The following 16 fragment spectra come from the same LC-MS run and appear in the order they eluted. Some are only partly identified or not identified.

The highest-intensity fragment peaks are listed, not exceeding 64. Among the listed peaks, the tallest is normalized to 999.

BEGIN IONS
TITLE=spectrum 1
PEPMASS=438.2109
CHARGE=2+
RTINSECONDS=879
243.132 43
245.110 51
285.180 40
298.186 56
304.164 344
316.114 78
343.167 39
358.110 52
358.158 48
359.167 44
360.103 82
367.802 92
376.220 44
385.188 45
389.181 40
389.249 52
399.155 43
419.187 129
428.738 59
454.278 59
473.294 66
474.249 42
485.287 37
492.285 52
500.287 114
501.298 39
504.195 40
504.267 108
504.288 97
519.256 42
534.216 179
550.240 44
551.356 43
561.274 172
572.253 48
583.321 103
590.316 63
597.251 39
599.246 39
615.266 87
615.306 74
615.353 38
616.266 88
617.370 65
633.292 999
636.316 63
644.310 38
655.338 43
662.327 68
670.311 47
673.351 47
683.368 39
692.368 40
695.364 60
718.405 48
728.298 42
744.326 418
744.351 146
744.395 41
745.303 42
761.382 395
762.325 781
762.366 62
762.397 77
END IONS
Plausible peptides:
- IEVDDER | confident, 98%
PTMs: none
Formula: C35H58N10O16
Organism: Homo sapiens
Assigned peaks:
243.13	b2
304.16	y2
360.10	internal DDE
419.19	y3
534.22	y4
572.25	b5
615.27	y5-H2O
616.27	y5-NH3
633.29	y5
744.33	y6-H2O
745.30	y6-NH3
762.33	y6

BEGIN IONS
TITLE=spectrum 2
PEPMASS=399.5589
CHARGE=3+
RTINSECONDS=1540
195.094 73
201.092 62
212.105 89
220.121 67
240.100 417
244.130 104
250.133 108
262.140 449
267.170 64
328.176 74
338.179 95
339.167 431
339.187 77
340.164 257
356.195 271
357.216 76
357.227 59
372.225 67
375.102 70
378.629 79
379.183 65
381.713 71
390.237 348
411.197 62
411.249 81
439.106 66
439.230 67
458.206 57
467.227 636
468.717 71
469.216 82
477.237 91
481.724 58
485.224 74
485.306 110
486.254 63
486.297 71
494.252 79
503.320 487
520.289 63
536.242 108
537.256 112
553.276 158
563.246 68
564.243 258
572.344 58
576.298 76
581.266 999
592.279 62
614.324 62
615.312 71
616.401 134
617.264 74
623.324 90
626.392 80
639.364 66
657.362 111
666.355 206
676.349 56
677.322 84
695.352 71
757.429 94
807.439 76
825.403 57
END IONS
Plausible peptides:
- QE(-h2o)VQNLIKDK | probable, 85%
- another sequence or form | unlikely, 15%
PTMs: dehydration on E2
Formula: C52H89N15O17
Organism: Homo sapiens
Assigned peaks:
212.11	a2
240.10	b2
244.13	y2-H2O
262.14	y2
339.17	b3
356.20	internal QNL
357.22	y6-NH3^2
372.23	y3-H2O
390.24	y3
439.23	a4
467.23	b4
485.31	y4-H2O
486.30	y4-NH3
503.32	y4
553.28	a5
564.24	b5-NH3
581.27	b5
616.40	y5
676.35	b6-H2O
677.32	b6-NH3
807.44	b7

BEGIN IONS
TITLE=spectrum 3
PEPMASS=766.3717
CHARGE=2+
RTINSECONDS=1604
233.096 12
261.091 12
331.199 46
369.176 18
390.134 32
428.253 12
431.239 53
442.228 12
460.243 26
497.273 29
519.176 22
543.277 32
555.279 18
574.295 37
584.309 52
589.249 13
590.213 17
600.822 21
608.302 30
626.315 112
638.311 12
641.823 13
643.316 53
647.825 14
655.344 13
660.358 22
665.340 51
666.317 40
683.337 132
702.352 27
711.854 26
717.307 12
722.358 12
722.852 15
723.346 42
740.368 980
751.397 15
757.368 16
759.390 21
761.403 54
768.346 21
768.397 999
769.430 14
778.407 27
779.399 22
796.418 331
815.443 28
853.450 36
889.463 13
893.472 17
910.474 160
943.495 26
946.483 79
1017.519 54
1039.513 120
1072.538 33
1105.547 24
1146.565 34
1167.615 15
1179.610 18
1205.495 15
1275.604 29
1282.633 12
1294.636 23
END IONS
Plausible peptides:
- SN(deam)EKEQLQGLNDR | probable, 90%
PTMs: deamidation on N2
Formula: C61H102N20O26
Organism: Homo sapiens
Assigned peaks:
574.30	y5
589.25	b5
600.82	y10^2
665.34	y11^2
702.35	y6
717.31	b6
722.85	y12^2
757.37	prec-H2O^2
815.44	y7
943.50	y8
1072.54	y9

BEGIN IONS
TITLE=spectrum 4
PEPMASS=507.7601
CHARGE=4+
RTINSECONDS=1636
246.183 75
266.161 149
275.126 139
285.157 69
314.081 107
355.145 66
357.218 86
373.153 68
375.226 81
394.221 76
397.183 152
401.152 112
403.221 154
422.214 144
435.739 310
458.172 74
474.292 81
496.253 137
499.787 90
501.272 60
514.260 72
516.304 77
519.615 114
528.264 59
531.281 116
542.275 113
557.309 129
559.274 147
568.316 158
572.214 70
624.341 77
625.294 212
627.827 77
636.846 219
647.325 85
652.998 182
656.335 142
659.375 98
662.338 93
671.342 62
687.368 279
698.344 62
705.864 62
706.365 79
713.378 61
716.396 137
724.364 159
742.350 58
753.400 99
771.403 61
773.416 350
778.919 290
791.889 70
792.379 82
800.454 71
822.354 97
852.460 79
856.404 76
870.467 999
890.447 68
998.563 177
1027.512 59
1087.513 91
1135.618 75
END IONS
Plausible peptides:
- GPPRHPQAGEIEAGGAGGGRR isolated at M+1 | unlikely, 25%
- HGDDLRNTKSEIMELNR | unlikely, 10%
- another sequence or form | likely, 65%
Assigned peaks, taking the likeliest candidate:
514.26	b10^2
528.26	b17^3
624.34	b6-H2O
687.37	y8
791.89	b17^2
1027.51	b10

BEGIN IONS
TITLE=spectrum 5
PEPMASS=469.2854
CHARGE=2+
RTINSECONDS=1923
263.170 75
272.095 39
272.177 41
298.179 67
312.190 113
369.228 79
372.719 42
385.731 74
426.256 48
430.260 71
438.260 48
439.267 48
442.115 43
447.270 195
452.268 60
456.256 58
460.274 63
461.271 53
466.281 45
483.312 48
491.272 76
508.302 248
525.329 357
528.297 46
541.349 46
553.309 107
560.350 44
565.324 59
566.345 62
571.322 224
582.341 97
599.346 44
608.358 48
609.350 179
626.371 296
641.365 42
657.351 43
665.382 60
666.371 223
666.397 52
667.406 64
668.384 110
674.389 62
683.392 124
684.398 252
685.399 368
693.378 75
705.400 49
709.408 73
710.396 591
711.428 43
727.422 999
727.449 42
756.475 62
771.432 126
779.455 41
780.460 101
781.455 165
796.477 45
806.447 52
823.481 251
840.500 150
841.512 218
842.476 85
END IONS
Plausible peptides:
- PITTPRPR | confident, 98%
PTMs: none
Formula: C41H72N14O11
Organism: Homo sapiens
Assigned peaks:
263.17	y4^2
272.18	y2
312.19	b3
456.26	internal TTPR
460.27	prec-H2O^2
508.30	y4-NH3
525.33	y4
608.36	y5-H2O
609.35	y5-NH3
626.37	y5
666.40	b6
709.41	y6-H2O
710.40	y6-NH3
727.42	y6
823.48	y7-NH3
840.50	y7

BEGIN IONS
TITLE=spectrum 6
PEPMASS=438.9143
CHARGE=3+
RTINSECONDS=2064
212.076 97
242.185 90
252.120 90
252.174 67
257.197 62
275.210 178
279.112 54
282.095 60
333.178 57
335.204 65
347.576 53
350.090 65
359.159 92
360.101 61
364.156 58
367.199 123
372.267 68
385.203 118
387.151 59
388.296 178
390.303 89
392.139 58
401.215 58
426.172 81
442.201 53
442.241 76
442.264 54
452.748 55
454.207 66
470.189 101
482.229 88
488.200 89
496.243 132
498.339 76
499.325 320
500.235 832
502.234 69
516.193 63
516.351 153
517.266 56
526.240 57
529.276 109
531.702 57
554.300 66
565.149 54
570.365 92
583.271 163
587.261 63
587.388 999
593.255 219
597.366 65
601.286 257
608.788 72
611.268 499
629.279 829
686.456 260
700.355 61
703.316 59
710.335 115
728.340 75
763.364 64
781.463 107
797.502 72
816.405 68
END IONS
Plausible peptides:
- (fo)-LKDDEVAQLKK | probable, 90%
PTMs: formylation on the N-terminus
Formula: C57H99N15O20
Organism: Homo sapiens
Assigned peaks:
242.19	a2
252.17	b2-H2O
257.20	y2-H2O
275.21	y2
359.16	internal KDD
360.10	internal DDE
367.20	b3-H2O
388.30	y3
482.23	b4-H2O
488.20	internal KDDE
498.34	y4-H2O
499.33	y4-NH3
500.24	b4
516.35	y4
570.37	y5-NH3
587.39	y5
601.29	a5
611.27	b5-H2O
629.28	b5
686.46	y6
700.36	a6
710.34	b6-H2O
728.34	b6

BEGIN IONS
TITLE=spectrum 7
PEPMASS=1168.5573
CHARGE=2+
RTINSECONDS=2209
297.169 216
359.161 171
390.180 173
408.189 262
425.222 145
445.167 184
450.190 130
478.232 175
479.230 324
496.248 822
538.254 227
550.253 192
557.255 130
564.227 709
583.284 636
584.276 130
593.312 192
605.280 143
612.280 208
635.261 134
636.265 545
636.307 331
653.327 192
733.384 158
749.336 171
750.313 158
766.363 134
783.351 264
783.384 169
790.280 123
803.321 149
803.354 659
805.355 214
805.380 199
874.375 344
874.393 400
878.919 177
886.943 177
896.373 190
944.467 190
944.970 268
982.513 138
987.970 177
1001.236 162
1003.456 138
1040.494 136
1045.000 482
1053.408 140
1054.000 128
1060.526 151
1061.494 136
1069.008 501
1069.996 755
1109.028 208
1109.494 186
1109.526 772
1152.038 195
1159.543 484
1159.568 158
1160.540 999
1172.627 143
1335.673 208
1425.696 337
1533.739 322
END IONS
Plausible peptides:
- AQGPAASAEEPKPVEAPAANSDQT | confident, 99%
PTMs: none
Formula: C97H154N28O39
Organism: Homo sapiens
Assigned peaks:
408.19	b5-NH3
425.22	b5
445.17	internal NSDQ
450.19	y4
479.23	b6-NH3
496.25	b6
564.23	y5
583.28	b7
635.26	y6
636.31	b8-H2O
783.35	b9
803.35	y8
874.39	y9
886.94	b19^2
1040.49	y21^2
1045.00	b22^2
1069.01	y22^2
1109.03	b23^2
1159.54	prec-H2O^2
1533.74	b16

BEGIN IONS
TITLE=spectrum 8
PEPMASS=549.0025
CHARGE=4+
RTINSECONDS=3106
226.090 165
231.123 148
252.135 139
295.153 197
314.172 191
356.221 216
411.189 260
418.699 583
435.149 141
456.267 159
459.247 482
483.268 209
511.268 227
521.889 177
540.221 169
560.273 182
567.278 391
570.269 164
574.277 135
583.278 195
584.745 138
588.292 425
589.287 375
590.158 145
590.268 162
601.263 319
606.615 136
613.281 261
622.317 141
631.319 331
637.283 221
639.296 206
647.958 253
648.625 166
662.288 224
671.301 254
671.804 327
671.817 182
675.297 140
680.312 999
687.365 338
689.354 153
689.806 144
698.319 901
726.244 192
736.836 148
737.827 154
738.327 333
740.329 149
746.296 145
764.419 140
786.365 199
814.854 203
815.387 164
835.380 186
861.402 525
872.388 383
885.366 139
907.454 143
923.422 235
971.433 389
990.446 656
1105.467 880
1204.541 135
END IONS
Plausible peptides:
- GPPPTN(deam)GVMHVDEC(pam)VEFHR | probable, 95%
PTMs: deamidation on N6 and propionamide on C14
Formula: C94H141N27O30S2
Organism: Homo sapiens
Assigned peaks:
252.14	b3
295.15	y2-NH3
411.19	internal PPTN(deam)
459.25	y3
567.28	internal PPTN(deam)GV
570.27	y4-H2O
588.29	y4
601.26	internal PTN(deam)GVM
647.96	y16^3
662.29	y10-H2O^2
671.30	y10^2
671.80	y10^2 isotope
680.31	y17^3
687.37	y5
736.84	y11^2
786.37	y12^2
814.85	y13^2
835.38	b9-NH3
861.40	y6
872.39	y14^2
971.43	y16^2
990.45	y7
1105.47	y8
1204.54	y9

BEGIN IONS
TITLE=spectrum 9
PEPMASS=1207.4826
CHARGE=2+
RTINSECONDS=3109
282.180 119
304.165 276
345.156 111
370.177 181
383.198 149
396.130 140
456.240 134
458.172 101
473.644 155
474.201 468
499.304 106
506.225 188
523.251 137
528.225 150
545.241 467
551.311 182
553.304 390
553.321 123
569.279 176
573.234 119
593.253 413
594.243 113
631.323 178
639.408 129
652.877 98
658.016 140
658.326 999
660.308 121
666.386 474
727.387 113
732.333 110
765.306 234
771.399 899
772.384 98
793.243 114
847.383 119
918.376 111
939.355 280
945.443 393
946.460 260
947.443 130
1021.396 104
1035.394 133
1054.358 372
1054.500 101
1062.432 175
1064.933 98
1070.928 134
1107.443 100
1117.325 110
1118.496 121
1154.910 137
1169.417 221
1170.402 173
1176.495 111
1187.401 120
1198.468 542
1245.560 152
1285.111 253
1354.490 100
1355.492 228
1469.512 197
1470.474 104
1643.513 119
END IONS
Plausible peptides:
- C(pam)VAEALLC(pam)N(deam)GQDDC(pam)GDSSDER | probable, 85%
- C(pam)VAEALLC(pam)NGQ(deam)DDC(pam)GDSSDER | unlikely, 5%
PTMs: propionamide on C1, propionamide on C8, deamidation on N9 and propionamide on C14
Formula: C92H148N28O42S3
Organism: Homo sapiens
Assigned peaks, taking the likeliest candidate:
304.17	y2
345.16	b3
474.20	b4
506.23	y4
545.24	b5
593.25	y5
658.33	b6
765.31	y7
771.40	b7
939.36	y8
945.44	b8
1035.39	y18^2
1054.36	y9
1070.93	y19^2
1169.42	y10
1198.47	prec-H2O^2
1245.56	b11
1354.49	y12
1469.51	y13

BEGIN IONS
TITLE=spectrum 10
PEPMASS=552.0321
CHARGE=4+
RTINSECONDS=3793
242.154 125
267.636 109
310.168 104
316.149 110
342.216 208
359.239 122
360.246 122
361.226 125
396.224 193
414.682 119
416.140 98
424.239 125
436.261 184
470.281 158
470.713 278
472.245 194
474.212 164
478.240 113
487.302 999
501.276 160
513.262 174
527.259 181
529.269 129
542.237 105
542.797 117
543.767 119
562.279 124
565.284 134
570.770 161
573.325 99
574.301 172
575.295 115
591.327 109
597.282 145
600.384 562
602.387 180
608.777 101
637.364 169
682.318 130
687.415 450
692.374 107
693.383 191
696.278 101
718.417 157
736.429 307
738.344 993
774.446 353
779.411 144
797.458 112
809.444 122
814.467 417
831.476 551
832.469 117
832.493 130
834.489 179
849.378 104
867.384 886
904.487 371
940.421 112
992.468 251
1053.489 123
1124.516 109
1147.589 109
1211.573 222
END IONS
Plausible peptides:
- KHEALMS(fo)DLSAYGSSIQALR | possible, 40%
- (fo)-KHEALMSDLSAYGSSIQALR | unlikely, 15%
- K(fo)HEALMSDLSAYGSSIQALR | unlikely, 5%
- another sequence or form | possible, 40%
Assigned peaks, taking the likeliest candidate:
316.15	internal DLS
342.22	y3-NH3
359.24	y3
470.71	b8^2
487.30	y4
527.26	b9^2
570.77	b10^2
597.28	b11-H2O^2
600.38	y5
687.42	y6
774.45	y7
831.48	y8
940.42	b8
1053.49	b9
1211.57	b11

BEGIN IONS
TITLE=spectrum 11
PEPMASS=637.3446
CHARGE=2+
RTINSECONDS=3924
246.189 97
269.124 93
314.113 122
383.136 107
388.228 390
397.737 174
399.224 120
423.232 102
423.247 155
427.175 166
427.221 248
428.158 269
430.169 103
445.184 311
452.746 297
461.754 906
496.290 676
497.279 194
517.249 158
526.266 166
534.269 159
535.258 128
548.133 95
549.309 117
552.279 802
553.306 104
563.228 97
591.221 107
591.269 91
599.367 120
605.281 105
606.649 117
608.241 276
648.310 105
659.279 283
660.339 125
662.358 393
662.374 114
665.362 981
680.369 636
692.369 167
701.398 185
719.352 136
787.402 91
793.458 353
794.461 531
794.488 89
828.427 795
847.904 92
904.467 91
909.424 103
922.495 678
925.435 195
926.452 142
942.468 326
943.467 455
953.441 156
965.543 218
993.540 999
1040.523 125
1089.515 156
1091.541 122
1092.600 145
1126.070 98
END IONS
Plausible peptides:
- REPLPSLEAVY | confident, 98%
PTMs: none
Formula: C58H92N14O18
Organism: Homo sapiens
Assigned peaks:
269.12	b2-NH3
388.23	b7-H2O^2
427.22	internal PSLE
452.75	b8-H2O^2
461.75	b8^2
496.29	b4
497.28	b9^2
662.36	b6-H2O
680.37	b6
793.46	b7
922.50	b8
965.54	a9
993.54	b9
1092.60	b10

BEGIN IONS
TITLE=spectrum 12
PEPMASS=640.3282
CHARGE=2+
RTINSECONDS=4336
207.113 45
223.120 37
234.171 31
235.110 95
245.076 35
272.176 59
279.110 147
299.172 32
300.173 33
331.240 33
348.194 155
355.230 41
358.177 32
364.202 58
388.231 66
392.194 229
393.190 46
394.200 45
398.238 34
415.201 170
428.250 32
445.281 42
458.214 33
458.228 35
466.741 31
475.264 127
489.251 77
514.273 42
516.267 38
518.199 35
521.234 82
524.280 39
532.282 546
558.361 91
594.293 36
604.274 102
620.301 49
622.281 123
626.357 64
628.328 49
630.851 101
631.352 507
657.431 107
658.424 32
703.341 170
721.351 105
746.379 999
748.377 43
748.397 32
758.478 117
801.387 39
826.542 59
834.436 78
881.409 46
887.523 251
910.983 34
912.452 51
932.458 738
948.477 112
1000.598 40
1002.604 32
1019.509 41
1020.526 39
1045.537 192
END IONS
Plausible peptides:
- SFLWDVGSGVGR | confident, 99%
PTMs: none
Formula: C58H86N16O17
Organism: Homo sapiens
Assigned peaks:
207.11	a2
235.11	b2
272.18	internal LW-CO
300.17	internal LW
348.19	b3
388.23	y4
415.20	internal LWD
458.21	y9-NH3^2
458.23	y5-NH3
466.74	y9^2
475.26	y5
514.27	y6-H2O
516.27	b4-H2O
532.28	y6
631.35	y7
746.38	y8
748.38	b6
932.46	y9
1045.54	y10

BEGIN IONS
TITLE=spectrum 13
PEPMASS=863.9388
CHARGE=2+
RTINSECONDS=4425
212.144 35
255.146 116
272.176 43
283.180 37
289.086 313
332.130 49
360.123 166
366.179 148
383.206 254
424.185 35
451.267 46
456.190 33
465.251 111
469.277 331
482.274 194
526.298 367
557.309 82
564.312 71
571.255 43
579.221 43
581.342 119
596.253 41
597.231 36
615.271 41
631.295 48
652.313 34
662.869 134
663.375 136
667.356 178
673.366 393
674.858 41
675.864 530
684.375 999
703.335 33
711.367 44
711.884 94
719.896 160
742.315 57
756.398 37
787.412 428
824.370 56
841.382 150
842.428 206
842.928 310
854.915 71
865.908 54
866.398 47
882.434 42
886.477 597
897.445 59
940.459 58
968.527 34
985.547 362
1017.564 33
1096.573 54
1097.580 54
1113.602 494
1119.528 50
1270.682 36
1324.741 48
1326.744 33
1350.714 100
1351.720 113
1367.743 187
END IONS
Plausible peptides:
- (carb)-MDAPRQVVNFGPGPAK | unlikely, 35%
- another sequence or form | likely, 65%
Assigned peaks:
469.28	y5
526.30	y6
557.31	y11^2
596.25	b5-H2O
673.37	y7
787.41	y8
824.37	b7-NH3
886.48	y9
940.46	b8
968.53	y10-NH3
985.55	y10
1096.57	y11-NH3
1097.58	y11-NH3 isotope
1113.60	y11

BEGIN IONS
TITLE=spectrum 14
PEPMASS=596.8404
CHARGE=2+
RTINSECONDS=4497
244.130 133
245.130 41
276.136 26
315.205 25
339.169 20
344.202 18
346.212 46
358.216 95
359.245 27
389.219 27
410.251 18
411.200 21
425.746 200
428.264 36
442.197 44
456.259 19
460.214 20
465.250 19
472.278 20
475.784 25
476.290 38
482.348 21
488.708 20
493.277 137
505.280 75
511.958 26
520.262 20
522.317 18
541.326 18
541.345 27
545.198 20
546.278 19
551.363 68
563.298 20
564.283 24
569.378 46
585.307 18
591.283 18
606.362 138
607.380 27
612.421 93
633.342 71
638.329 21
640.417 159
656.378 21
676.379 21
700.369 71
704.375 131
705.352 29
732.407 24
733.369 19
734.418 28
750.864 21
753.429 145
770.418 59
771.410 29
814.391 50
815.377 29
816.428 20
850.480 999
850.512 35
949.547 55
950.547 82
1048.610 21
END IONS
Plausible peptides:
- SGVVPFIFQAK | confident, 99%
PTMs: none
Formula: C58H89N13O14
Organism: Homo sapiens
Assigned peaks:
244.13	b3
245.13	internal PF
276.14	internal FQ
346.21	y3
389.22	internal IFQ
425.75	y7^2
493.28	y4
505.28	internal PFIF
606.36	y5
633.34	internal PFIFQ
704.38	internal PFIFQA
753.43	y6
850.48	y7
949.55	y8
1048.61	y9

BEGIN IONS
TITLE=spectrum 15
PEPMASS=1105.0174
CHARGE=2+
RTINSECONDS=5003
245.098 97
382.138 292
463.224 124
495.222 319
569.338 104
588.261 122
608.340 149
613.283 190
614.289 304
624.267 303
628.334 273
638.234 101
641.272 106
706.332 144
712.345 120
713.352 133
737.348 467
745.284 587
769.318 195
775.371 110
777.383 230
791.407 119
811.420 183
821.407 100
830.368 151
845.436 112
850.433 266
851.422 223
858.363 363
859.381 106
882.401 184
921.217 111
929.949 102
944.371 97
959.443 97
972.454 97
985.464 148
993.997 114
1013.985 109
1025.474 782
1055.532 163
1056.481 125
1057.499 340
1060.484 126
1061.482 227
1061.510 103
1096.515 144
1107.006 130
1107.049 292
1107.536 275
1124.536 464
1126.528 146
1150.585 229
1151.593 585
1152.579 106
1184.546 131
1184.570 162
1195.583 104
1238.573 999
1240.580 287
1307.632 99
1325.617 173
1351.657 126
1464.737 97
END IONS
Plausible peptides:
- (fo)-GQC(pam)DLELINVC(pam)NENSLFK | possible, 40%
- another sequence or form | possible, 60%
Assigned peaks:
608.34	y5
745.28	b6
830.37	a7
845.44	y14-NH3^2
851.42	y7
858.36	b7
1025.47	y8
1096.52	prec-NH3^2
1124.54	y9
1184.57	b10
1238.57	y10
1351.66	y11
1464.74	y12

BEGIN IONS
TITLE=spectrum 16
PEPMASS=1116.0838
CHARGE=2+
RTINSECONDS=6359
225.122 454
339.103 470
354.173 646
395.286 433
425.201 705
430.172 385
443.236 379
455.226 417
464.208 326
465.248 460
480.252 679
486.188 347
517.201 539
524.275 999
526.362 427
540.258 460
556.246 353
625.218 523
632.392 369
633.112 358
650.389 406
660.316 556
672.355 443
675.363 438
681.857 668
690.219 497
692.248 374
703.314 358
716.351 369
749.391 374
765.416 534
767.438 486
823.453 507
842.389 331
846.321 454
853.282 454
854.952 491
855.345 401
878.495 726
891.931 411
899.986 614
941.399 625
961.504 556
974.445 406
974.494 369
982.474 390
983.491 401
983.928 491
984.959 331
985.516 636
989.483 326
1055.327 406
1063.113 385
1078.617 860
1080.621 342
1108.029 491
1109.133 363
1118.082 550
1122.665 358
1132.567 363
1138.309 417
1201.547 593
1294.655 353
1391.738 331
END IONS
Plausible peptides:
- (pyro)-ELEAVC(pam)QDVLSLLDNYLIK | likely, 75%
- another sequence or form | unlikely, 25%
Assigned peaks:
225.12	b2
354.17	b3
425.20	b4
524.28	b5
650.39	y5
765.42	y6
767.44	y13^2
878.50	y7
941.40	b8
1078.62	y9

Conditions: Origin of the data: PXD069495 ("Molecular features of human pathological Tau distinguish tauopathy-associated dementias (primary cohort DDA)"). In terms of species, the sample is from Homo sapiens. Experimental condition: material: cerebral cortex; clinical group: Alzheimer disease; extract: sarkosyl-insoluble fraction. The protein sample was treated with trypsin for digestion. The data come from timsTOF Pro.